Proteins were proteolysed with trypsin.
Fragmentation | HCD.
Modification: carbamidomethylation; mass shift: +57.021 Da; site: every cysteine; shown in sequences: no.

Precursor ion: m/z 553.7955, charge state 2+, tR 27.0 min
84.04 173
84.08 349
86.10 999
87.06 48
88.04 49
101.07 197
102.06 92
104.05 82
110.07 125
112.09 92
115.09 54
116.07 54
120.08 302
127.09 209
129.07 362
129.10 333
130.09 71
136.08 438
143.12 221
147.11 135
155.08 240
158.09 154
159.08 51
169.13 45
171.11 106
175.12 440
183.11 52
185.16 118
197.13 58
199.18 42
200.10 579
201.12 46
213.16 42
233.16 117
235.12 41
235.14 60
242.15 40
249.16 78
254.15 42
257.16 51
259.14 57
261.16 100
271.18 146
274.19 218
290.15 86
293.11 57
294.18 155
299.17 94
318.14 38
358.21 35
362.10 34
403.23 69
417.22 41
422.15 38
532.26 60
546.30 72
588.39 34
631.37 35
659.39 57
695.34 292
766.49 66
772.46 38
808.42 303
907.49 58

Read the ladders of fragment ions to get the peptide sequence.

Precursor neutral mass is 1105.576 Da (m/z 553.7955, charge state 2+).

y ions read from the C-terminal end; the starting point is water plus a proton (19.018):
y1 175.12: +156.10 = R
y2 274.19: +99.07 = V
y3 403.23: +129.04 = E
y5 695.34: +292.11 = perhaps E + Y (order unknown)
y6 808.42: +113.08 = L/I
y7 907.49: +99.07 = V
End of the y ladder to MH+: 199.09 = perhaps A + Q (order unknown)

b ions read from the N-terminal end; the starting point is a proton (1.007):
b ion 129.07: +128.06 = perhaps Q, or A + G (order unknown)
b ion 200.10: +71.03 = A
b ion 299.17: +99.07 = V

Together the steps give <gap 128.06>AVL<gap 292.11>EVR, with each open stretch written as its mass. L stands for leucine or isoleucine, which have the same mass.

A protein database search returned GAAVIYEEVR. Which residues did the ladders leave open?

Gap 128.06 -> GA (128.059)
Gap 292.11 -> YE (292.106)
Whole peptide: calculated 1105.577 Da, measured 1105.576.

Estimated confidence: very high, 99%
Assigned peaks: 175.12 y1 | 274.19 y2 | 403.23 y3 | 695.34 y5 | 808.42 y6 | 907.49 y7 | 129.07 b2 | 200.10 b3 | 299.17 b4 | 158.09 y1-NH3 | 257.16 y2-NH3 | 101.07 a2 | 271.18 a4 | 143.12 int(AV-CO) | 171.11 int(AV) | 185.16 int(VI-CO) | 213.16 int(VI) | 242.15 int(AAV) | 293.11 int(YE) | 422.15 int(YEE) | 84.04 imm(E-H2O) | 86.10 imm(L/I) | 102.06 imm(E) | 112.09 imm(R-NH3) | 136.08 imm(Y)